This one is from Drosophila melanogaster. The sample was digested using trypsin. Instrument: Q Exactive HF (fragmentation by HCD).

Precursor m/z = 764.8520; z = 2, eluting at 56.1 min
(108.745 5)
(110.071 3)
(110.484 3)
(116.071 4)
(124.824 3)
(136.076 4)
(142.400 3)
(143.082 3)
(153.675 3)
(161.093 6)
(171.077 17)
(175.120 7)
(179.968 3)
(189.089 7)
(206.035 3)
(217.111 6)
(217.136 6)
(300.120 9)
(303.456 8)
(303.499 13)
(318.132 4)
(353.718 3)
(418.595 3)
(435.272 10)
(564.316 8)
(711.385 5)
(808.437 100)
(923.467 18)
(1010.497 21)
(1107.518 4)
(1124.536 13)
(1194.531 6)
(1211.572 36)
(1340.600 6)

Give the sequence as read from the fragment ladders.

The 2+ precursor at m/z 764.8520 corresponds to a neutral mass of 1527.689 Da.

y series from the C-terminal end, starting value H2O + H+ (19.018):
y1 175.120: +156.102 = R
y3 435.272: +260.152 = perhaps F + L/I (order unknown)
y4 564.316: +129.044 = E
y5 711.385: +147.069 = F
y6 808.437: +97.052 = P
y7 923.467: +115.030 = D
y8 1010.497: +87.030 = S
y9 1124.536: +114.039 = N
y10 1211.572: +87.036 = S
From the final y ion to the full peptide (MH+): 317.12 = perhaps M + W (order unknown)

b series from the N-terminal end, starting value H+ (1.007):
b2 189.089: +188.082 = perhaps G + M, or S + T (order unknown)
b3 318.132: +129.043 = E

Partial sequence: [gap 188.082]ESNSDPFE[gap 260.152]R.

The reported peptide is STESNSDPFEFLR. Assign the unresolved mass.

188.082 Da is ST, whose residues add up to 188.080.
260.152 Da is FL, whose residues add up to 260.152.
The peptide's calculated mass is 1527.684 Da.

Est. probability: 99%
Assigned peaks:
a2: 161.093
b2-H2O: 171.077
y1: 175.120
b2: 189.089
b3-H2O: 300.120
b3: 318.132
y3: 435.272
y4: 564.316
y5: 711.385
y6: 808.437
y7: 923.467
y8: 1010.497
y9-NH3: 1107.518
y9: 1124.536
y10: 1211.572